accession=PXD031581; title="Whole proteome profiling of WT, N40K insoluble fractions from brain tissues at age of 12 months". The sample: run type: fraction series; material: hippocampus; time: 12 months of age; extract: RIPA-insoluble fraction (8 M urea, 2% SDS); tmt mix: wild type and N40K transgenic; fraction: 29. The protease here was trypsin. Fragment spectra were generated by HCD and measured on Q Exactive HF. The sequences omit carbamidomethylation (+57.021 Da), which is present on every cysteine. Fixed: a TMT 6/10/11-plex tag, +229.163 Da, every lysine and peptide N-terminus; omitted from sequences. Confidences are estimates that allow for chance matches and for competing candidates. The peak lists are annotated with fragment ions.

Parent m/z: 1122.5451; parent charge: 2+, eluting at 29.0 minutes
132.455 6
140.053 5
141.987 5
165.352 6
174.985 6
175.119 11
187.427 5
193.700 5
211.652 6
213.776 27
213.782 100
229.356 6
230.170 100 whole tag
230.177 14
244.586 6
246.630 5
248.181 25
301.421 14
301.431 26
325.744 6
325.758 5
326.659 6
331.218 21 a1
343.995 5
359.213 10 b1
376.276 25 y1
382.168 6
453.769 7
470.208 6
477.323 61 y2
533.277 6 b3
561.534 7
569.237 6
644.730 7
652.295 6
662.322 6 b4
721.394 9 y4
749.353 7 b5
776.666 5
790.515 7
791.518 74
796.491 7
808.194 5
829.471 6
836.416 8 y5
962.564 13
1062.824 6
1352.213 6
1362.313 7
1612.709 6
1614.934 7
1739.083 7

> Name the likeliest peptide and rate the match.
ESSESTNTTIEDEDTK
Certainty: 99%
Could also be: none in contention

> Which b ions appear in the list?
b1, b3, b4 and b5.

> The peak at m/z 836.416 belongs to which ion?
At m/z 836.416 the ion is y5, which denotes the last 5 residues (DEDTK), charge 1+.